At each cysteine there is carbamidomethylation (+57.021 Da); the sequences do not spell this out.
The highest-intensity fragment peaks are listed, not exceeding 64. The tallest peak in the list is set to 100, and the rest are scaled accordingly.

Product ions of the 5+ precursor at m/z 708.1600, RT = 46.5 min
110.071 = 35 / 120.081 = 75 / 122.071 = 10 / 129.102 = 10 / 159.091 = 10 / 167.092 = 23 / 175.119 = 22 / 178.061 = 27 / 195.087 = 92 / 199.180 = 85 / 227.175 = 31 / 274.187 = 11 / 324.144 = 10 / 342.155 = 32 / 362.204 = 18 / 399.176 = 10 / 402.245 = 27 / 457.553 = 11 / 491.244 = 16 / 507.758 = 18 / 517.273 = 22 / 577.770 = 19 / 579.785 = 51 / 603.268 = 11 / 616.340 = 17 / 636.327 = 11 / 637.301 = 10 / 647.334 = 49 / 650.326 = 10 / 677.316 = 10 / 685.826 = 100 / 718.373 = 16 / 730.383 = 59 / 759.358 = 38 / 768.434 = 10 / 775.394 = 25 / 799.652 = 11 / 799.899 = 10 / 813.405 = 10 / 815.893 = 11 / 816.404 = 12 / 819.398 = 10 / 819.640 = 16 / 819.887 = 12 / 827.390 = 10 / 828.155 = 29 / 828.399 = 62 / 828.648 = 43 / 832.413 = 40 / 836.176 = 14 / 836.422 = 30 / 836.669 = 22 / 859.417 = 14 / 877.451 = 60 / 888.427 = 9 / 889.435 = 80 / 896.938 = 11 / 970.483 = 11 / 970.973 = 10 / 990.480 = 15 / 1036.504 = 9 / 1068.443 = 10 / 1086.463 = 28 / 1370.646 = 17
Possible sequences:
#1 [Acetyl]-YGNEVFLAKLIAQACVSIFPDSGHFNVDNIR (confidence 90%)
Modified residues: acetylation on the N-terminus | Calculated mass: 3535.7558 Da | Backbone bonds with an ion: 13 of 30 | Organism: Homo sapiens | Stretches of unproven order: Y1-V16, S22-G23, N29-I30
Fragment annotation:
mz,ion
110.071,imm(H)
120.081,imm(F)
175.119,y1
342.155,internal GHF
399.176,internal HFN
402.245,y3
457.553,y12+++
507.758,y8++
517.273,y4
579.785,y10++
616.340,y5
637.301,y11++
677.316,y12-NH3++
685.826,y12++
730.383,y6
759.358,y13++
815.893,y14++
859.417,y15++
877.451,y7
1370.646,y12

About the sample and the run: organism=Homo sapiens. The experiment used HCD for fragmentation.